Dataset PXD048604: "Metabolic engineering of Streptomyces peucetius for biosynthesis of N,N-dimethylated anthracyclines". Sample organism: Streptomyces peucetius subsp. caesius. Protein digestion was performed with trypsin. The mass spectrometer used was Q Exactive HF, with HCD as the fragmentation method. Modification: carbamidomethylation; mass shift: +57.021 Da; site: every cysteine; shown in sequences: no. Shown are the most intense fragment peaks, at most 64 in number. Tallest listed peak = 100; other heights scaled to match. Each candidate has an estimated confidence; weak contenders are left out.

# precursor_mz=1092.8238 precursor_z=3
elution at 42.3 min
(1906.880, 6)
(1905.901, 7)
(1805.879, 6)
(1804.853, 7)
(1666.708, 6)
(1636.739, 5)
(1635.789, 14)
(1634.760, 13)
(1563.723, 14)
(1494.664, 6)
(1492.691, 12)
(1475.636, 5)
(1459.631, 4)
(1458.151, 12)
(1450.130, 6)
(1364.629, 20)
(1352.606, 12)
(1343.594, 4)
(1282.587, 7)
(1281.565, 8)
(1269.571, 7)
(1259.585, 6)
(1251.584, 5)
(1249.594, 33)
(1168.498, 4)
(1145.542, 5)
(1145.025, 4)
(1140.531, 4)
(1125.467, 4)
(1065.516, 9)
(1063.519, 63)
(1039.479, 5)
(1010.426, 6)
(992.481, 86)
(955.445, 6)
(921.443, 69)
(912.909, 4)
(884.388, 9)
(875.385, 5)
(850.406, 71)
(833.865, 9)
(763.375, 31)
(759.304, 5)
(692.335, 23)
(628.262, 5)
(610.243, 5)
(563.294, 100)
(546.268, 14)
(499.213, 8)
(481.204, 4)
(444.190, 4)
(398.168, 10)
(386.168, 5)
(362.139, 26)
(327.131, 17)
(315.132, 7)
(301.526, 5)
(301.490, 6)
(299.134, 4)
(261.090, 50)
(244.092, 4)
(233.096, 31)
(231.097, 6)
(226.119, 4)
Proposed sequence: METPDNATESTGHTGIAAQDWAAASAEPQYR, 99%
Modified residues: none
Formula: C137H206N40O52S
Calculated mass: 3275.4425 Da
Bonds covered: 17 of 30
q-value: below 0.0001
Measured neutral mass: 3275.450 Da
Stretches of unproven order: M1-E2, P4-A7, T8-H13, G15-I16, P28-R31
Fragment assignments: 563.294 = y4, 692.335 = y5, 763.375 = y6, 850.406 = y7, 921.443 = y8, 992.481 = y9, 1063.519 = y10, 1249.594 = y11, 1364.629 = y12, 1492.691 = y13, 1563.723 = y14, 1634.760 = y15, 1804.853 = y17, 1905.901 = y18, 1259.585 = y24^2, 261.090 = b2, 362.139 = b3, 759.304 = b7, 546.268 = y4-NH3, 233.096 = a2, 226.119 = internal PQ, 231.097 = internal ET, 244.092 = internal QD, 315.132 = internal AQD, 327.131 = internal PDN, 386.168 = internal AAQD, 398.168 = internal PDNA, 444.190 = internal DWAA, 499.213 = internal PDNAT, 628.262 = internal PDNATE